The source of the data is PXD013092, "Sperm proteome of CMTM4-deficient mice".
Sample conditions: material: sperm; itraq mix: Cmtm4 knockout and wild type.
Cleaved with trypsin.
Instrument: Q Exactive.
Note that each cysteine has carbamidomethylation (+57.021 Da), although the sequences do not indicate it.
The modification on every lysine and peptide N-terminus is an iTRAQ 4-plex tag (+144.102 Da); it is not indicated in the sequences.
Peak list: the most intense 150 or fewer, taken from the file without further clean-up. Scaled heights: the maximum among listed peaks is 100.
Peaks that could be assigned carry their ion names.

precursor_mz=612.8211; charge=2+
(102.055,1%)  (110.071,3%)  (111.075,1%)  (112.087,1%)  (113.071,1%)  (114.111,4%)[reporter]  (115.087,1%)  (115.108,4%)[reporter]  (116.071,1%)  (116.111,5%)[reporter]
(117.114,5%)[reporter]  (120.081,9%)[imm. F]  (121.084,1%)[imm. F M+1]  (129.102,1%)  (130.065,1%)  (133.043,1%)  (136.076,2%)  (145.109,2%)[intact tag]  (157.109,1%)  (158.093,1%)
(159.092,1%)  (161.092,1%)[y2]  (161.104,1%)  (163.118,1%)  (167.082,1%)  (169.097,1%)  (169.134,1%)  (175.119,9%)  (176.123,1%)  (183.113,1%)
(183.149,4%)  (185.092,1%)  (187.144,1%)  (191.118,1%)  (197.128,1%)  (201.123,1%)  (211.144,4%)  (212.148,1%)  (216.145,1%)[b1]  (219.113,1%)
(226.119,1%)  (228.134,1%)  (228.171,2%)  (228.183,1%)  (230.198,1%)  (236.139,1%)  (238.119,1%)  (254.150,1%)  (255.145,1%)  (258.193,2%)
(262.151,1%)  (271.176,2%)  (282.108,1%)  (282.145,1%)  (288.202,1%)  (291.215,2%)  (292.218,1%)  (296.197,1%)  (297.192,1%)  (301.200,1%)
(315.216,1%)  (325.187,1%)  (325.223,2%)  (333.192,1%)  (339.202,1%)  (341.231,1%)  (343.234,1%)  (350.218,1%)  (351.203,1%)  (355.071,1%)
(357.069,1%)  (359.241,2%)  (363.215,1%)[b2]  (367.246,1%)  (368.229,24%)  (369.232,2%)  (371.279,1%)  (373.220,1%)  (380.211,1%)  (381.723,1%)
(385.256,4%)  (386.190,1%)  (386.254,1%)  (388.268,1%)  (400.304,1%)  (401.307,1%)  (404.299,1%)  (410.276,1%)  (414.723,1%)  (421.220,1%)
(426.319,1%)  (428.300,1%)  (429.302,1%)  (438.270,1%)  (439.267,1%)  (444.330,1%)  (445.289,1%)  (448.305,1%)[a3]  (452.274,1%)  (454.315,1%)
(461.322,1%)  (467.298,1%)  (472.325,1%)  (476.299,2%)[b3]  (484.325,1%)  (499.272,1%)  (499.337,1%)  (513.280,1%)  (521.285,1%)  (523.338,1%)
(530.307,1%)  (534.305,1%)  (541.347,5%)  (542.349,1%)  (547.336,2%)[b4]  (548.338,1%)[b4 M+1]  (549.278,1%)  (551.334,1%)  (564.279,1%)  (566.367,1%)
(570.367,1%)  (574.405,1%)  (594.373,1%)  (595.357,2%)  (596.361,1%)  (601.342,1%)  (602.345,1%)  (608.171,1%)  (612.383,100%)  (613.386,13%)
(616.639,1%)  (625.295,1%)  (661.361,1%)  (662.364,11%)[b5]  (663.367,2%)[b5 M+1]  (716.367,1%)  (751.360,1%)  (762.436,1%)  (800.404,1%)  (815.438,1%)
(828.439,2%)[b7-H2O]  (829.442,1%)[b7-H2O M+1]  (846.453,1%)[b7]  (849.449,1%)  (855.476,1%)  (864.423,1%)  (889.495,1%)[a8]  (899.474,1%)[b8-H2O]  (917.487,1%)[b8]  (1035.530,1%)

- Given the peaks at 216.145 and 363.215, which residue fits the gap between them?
  Spacing 147.070 -> phenylalanine (F), residue mass 147.068.

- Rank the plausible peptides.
  AFLADPSAFAA (prob. 0.99)

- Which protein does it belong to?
  Large ribosomal subunit protein uL10 (Rplp0, P14869), residues 267 to 277.

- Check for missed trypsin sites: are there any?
  No.

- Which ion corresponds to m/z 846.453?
  The peak at m/z 846.453 belongs to b7, i.e. the first 7 residues (AFLADPS), charge 1+.

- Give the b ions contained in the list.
  b1, b2, b3, b4, b5, b7 and b8.